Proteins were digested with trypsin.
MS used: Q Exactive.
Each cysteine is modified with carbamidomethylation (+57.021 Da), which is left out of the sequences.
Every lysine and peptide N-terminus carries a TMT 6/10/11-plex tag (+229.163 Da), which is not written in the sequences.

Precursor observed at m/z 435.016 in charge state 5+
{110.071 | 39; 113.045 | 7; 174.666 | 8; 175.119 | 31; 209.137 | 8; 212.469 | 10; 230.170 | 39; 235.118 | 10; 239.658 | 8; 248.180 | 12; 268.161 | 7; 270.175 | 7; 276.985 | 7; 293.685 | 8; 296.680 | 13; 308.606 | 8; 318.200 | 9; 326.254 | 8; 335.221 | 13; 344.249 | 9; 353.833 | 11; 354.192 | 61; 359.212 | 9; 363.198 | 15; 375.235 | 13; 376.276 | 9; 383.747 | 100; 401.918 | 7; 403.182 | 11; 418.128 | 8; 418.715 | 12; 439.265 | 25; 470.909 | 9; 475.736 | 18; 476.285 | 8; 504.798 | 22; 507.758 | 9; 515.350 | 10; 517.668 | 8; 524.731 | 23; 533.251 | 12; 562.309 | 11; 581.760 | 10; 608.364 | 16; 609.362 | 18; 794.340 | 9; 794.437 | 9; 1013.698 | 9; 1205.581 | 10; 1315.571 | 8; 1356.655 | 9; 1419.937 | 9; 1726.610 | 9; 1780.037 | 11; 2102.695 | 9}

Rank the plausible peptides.
RHS[+79.9663]DENDGGQPHKR
Confidence: 99%

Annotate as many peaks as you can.
175.119 y1; 335.221 y3 2+; 383.747 y4 2+; 476.285 y6 2+; 504.798 y7 2+; 562.309 y8 2+; 403.182 b4 2+; 524.731 b6 2+; 515.350 y2-NH3; 375.235 y4-NH3 2+; 439.265 y5-NH3 2+; 296.680 b3-H3PO4 2+; 354.192 b4-H3PO4 2+; 418.715 b5-H3PO4 2+; 475.736 b6-H3PO4 2+; 533.251 b7-H3PO4 2+; 235.118 internal PH; 110.071 imm H; 230.170 cleaved tag

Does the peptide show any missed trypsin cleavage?
The peptide has 2, after R1 and K13.

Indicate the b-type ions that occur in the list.
b4 and b6.

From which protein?
Nuclear cap-binding protein subunit 1 (NCBP1, Q09161), residues 5 to 18.